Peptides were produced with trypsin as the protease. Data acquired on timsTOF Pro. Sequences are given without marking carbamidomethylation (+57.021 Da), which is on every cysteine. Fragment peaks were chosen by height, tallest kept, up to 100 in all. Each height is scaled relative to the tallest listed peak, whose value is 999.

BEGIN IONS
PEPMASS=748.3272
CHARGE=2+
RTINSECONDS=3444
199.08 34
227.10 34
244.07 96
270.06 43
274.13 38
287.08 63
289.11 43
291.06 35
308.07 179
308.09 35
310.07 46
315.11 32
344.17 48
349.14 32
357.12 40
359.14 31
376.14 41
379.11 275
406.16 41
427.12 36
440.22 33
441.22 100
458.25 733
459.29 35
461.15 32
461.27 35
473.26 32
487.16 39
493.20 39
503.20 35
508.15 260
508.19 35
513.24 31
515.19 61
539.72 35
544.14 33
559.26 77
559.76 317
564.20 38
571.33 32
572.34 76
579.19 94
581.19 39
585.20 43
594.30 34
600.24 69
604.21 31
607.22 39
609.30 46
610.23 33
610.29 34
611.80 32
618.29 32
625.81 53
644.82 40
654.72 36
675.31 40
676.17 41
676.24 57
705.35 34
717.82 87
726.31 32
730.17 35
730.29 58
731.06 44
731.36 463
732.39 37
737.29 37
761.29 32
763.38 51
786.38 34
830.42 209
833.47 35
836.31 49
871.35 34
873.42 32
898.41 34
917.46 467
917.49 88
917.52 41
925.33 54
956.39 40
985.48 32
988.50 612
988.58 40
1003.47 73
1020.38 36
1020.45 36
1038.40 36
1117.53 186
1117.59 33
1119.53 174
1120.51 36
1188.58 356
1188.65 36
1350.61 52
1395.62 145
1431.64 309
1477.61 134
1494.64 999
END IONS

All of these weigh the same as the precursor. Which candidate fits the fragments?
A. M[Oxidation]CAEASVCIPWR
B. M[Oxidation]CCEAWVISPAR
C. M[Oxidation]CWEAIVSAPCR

A fits best. b and y ions that find a matching peak: 13 for A, 2 for B and 2 for C.

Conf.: high, 99%
Interpreted peaks: {"b2-CH4SO": 244.07, "b2": 308.07, "b3-CH4SO": 315.11, "y2-NH3": 344.17, "b3": 379.11, "y3-NH3": 441.22, "y3": 458.25, "b4": 508.15, "b5-CH4SO": 515.19, "y4": 571.33, "b5": 579.19, "y5": 731.36, "y6": 830.42, "y7": 917.46, "y8": 988.50, "b9-H2O": 1020.38, "b9": 1038.40, "y9": 1117.53, "y10": 1188.58}